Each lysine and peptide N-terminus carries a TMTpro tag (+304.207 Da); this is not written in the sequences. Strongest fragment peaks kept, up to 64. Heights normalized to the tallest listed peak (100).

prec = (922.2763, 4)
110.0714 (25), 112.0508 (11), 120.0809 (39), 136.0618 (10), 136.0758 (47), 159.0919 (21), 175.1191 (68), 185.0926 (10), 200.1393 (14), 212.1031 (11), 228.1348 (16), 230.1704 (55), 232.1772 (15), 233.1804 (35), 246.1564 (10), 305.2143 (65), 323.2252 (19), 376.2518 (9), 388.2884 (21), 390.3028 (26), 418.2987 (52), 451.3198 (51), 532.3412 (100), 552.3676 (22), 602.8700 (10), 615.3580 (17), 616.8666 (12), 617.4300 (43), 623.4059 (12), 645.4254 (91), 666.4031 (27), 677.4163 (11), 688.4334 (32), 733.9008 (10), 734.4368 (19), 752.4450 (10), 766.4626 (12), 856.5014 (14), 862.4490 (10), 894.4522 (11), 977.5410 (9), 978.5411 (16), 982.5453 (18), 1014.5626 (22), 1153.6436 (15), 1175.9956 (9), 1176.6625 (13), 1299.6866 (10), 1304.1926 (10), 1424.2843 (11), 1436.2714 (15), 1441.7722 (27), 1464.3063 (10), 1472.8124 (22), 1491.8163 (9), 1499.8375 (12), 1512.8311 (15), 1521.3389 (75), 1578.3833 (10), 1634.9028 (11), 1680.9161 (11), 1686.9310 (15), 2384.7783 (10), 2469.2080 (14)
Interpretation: INIPPPSVNRTEIVFTGEKEQLAQAVAR, probability 90%
Mods: only the fixed ones | Chemical formula: C152[13C]14H275N41[15N]4O48 | Monoisotopic mass: 3685.0812 Da | Mass error: -1.4 ppm | Explained intensity: 49% | Backbone bonds with an ion: 9 of 27 | Species: Homo sapiens | Order not fixed by the main ion series: P6-E20, Q21-L22, A23-V26
Fragment assignments:
532.34 b2
645.43 b3
1521.34 y25(2+)
175.12 y1
305.21 tag ion
418.30 b1
617.43 a3
120.08 imm F
390.30 a1
1014.56 y25(3+)
1472.81 y24(2+)
615.36 y6
228.13 int NI
1512.83 y25-NH3(2+)
856.50 y8
200.14 int NI-CO
1424.28 y23(2+)
1634.90 y27(2+)
185.09 int PS
246.16 y2
1464.31 y24-NH3(2+)

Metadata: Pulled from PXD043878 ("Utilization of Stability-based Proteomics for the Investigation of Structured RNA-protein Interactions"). Derived from Homo sapiens. The peptides result from digestion with trypsin. The instrument was Orbitrap Exploris 480, and the fragmentation method was HCD.